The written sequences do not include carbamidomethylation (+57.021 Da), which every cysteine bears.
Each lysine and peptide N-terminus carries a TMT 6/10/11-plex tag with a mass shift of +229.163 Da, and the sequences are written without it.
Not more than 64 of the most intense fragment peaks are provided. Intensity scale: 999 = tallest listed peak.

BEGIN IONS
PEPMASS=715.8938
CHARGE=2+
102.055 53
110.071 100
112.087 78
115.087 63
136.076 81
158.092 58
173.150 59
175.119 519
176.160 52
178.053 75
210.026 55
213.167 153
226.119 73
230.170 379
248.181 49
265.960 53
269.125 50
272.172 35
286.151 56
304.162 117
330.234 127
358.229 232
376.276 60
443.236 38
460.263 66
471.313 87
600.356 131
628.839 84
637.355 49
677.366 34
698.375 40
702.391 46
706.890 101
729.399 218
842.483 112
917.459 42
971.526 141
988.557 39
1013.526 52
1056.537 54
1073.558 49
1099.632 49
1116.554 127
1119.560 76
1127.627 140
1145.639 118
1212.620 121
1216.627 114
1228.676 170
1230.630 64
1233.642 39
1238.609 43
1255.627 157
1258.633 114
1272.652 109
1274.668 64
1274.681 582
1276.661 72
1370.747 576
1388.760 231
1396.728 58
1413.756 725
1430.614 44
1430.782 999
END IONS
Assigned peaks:
- 175.119: y1 +R
- 304.162: y2 +E
- 460.263: y3 +R
- 702.391: y5 +LE
- 1073.558: y8 +LEE
- 358.229: b1 +Q
- 471.313: b2 +L
- 600.356: b3 +E
- 729.399: b4 +E
- 842.483: b5 +L
- 971.526: b6 +E
- 1127.627: b7 +R
- 628.839: b8++ +E
- 158.092: y1-NH3
- 286.151: y2-H2O
- 443.236: y3-NH3
- 1056.537: y8-NH3
- 330.234: a1
- 1099.632: a7
- 706.890: precursor-H2O++
- 1430.782: precursor
- 102.055: Imm-E
- 112.087: Imm-R-NH3
- 230.170: tag ion
Sequence: QLEELERER, 0.99
Modified residues: only the fixed ones
Mass error: +0.2 ppm
Bonds covered: 8 of 8
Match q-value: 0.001

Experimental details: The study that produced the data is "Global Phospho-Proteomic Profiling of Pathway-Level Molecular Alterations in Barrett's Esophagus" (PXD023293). Source organism: Homo sapiens. Sample conditions: material: esophageal biopsy; multiplexed: Barrett's esophagus, paired adjacent normal and non-Barrett's control biopsies. Protease used: trypsin. Note that the instrument was Q Exactive HF-X. Processing: isotope clusters collapsed and converted to charge 1; other peaks left as measured.